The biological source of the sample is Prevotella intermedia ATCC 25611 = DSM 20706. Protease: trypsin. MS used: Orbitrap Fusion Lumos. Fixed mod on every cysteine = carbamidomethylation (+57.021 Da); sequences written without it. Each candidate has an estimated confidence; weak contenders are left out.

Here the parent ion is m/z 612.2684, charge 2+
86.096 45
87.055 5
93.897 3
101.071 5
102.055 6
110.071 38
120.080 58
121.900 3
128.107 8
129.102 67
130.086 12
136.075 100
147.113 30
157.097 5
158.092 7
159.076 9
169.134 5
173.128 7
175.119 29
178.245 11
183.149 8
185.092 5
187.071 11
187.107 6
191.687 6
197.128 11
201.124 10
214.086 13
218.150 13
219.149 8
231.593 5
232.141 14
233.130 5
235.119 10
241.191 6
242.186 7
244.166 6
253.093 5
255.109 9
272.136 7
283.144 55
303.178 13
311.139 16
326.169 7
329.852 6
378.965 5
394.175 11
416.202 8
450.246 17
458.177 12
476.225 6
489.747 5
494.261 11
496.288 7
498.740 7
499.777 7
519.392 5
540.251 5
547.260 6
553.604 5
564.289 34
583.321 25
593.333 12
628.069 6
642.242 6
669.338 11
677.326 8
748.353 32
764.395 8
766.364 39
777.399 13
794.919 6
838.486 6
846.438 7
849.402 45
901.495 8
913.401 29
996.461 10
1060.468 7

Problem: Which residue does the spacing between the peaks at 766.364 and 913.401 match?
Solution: They sit 147.037 apart, and that matches methionine (M) with oxidation (residue mass 147.035).

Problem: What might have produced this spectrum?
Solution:
  YFM(ox)W(ox)NFAGR | 0.90

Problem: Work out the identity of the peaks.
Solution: 175.12 = y1, 232.14 = y2, 303.18 = y3, 450.25 = y4, 564.29 = y5, 766.36 = y6, 913.40 = y7, 1060.47 = y8, 311.14 = b2, 458.18 = b3, 158.09 = y1-NH3, 547.26 = y5-NH3, 849.40 = y7-CH4SO, 394.18 = b3-CH4SO, 642.24 = b4-H2O, 283.14 = a2, 87.06 = N immonium, 120.08 = F immonium, 136.08 = Y immonium

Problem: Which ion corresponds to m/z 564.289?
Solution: Identity of m/z 564.289: y5 - the last 5 residues (NFAGR), charge 1+.

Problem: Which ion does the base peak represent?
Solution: Ion Y immonium is the peak at m/z 136.075: the immonium ion of tyrosine.